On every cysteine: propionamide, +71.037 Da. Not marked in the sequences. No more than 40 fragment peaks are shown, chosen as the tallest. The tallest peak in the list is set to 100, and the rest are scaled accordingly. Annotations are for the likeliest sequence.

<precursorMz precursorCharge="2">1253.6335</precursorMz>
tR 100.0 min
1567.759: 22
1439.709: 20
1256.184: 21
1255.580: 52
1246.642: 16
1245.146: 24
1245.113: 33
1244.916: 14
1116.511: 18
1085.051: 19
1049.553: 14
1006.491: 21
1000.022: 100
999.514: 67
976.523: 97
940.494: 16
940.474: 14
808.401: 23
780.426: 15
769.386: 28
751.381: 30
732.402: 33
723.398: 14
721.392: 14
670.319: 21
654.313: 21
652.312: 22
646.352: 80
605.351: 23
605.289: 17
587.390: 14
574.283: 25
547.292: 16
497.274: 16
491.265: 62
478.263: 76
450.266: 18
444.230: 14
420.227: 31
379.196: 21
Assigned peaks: 420.23 is y3 +SWK, 491.27 is y4 +A, 732.40 is y6 +QI, 976.52 is y8 +PF, 1439.71 is y11 +WNY, 1567.76 is y13 +GA, 670.32 is b6, 769.39 is b7 +V, 379.20 is b4-H2O, 478.26 is b5-H2O, 652.31 is b6-H2O, 751.38 is b7-H2O, 808.40 is b8-H2O, 1049.55 is b11-H2O, 1245.11 is precursor-NH3(2+), 444.23 is int LGVC
Peptide call: EPLGVCVGIGAWNYPFQIASWK
Match probability: 90%
Chemical formula: C119H172N28O30S | Calculated mass: 2505.2515 Da | Mass error: +0.4 ppm | Bonds covered: 8 of 21 | Source protein: 4-trimethylaminobutyraldehyde dehydrogenase (ALDH9A1, P49189) | Location: 145-166 | Protein's organism: Homo sapiens | Precursor neutral mass: 2505.252 Da | Residues the ladder does not order: E1-C6, G8-I9, G10-A11, W12-Y14, P15-F16, Q17-I18, S20-K22

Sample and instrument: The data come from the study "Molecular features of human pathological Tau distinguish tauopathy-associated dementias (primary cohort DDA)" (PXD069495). Sample: Homo sapiens. Sample conditions: material: cerebral cortex; clinical group: chronic traumatic encephalopathy; extract: sarkosyl-insoluble fraction. Proteins were proteolysed with trypsin. Spectrometer: timsTOF Pro.